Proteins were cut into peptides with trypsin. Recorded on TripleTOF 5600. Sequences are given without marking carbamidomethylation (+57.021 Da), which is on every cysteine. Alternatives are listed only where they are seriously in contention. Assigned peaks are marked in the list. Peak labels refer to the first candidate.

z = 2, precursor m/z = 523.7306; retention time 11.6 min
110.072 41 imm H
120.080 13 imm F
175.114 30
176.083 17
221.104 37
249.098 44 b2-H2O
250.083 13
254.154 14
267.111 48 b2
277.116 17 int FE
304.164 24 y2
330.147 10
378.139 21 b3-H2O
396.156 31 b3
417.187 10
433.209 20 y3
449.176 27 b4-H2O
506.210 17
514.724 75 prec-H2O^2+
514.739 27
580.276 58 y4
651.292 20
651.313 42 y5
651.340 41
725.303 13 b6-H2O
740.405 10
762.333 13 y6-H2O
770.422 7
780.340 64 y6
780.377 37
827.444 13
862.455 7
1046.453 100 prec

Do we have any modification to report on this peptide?
No.

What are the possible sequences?
EHEAFEER, 99%

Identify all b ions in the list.
b2 and b3.

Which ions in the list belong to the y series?
y2, y3, y4, y5 and y6.

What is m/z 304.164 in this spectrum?
The ion y2 gives the peak at m/z 304.164; it corresponds to the last 2 residues (ER), charge 1+.